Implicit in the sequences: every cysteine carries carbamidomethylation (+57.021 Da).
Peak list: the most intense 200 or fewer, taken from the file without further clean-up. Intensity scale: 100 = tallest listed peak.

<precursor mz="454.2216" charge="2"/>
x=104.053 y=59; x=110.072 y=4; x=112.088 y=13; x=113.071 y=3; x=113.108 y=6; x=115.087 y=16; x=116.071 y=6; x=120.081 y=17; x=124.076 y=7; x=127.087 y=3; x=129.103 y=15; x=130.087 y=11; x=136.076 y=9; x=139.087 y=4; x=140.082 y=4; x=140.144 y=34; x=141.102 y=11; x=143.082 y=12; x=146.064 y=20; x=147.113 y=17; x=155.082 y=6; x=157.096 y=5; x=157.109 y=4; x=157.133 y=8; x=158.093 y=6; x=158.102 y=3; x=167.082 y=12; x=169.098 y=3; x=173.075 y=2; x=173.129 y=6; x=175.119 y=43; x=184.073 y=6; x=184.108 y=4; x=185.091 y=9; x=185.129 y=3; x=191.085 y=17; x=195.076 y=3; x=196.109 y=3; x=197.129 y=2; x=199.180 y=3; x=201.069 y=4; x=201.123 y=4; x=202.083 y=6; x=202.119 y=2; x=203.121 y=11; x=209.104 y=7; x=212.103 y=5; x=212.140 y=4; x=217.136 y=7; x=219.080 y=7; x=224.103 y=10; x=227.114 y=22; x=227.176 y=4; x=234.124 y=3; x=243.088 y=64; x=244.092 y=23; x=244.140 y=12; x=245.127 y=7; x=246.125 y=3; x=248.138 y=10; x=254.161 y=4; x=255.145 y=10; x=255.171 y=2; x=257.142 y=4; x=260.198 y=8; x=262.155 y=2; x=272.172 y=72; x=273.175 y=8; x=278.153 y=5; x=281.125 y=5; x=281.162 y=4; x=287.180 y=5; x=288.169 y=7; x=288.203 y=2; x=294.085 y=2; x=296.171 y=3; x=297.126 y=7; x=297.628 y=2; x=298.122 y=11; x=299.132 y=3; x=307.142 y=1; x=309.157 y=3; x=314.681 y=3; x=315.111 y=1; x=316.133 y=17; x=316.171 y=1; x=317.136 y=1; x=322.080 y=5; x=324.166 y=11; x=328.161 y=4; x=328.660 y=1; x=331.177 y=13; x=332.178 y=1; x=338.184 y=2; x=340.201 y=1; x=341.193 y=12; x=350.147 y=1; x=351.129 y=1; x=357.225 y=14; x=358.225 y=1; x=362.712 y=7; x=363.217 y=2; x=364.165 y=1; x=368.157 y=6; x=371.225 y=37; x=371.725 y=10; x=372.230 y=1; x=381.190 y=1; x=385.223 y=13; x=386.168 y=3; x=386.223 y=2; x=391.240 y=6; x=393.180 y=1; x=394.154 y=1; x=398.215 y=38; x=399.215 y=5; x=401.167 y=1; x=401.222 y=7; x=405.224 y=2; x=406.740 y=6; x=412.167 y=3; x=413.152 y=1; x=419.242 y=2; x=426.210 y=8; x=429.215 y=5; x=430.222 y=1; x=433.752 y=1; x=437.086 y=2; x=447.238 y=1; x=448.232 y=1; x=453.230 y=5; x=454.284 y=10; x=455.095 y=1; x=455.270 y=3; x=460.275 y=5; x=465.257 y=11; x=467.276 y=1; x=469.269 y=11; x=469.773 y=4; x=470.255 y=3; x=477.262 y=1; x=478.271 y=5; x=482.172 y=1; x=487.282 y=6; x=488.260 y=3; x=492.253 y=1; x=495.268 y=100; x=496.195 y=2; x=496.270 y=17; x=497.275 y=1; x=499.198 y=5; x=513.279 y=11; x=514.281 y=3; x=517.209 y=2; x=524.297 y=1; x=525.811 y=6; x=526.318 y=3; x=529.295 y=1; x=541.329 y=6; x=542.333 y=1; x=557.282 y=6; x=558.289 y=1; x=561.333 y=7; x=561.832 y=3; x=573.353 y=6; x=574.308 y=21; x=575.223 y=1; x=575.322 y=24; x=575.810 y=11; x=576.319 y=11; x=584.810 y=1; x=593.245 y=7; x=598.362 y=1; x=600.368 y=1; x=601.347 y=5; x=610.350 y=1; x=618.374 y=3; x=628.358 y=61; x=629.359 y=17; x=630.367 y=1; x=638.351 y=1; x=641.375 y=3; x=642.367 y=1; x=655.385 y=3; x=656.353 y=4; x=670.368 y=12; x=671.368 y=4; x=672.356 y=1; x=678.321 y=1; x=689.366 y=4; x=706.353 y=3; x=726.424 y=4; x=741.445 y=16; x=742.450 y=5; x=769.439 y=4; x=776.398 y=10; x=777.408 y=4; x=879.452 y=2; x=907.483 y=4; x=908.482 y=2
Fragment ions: {"147.113": "y1", "260.198": "y2", "391.240": "y3", "478.271": "y4", "575.322": "y5", "288.169": "y5++", "689.366": "y6", "776.398": "y7", "219.080": "b2", "517.209": "b5", "129.103": "y1-H2O", "130.087": "y1-NH3", "201.069": "b2-H2O", "315.111": "b3-H2O", "412.167": "b4-H2O", "413.152": "b4-NH3", "499.198": "b5-H2O", "191.085": "a2", "104.053": "imm M", "777.408": "y7 M+1"}
Top hit: MSNPSMIK
Probability: 0.90
Other contenders: none
PTMs: none; Monoisotopic mass: 906.4303 Da; Precursor error: -1.8 ppm; Explained intensity: 13%; Bonds covered: 7 of 7; Protein: Probable pyridoxal 5'-phosphate synthase subunit pdx-1 (pdx-1, Q9C1K6); Order not fixed by the main ion series: none

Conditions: Organism(s): Neurospora crassa. Enzyme used for proteolysis: trypsin. Source instrument: Q Exactive.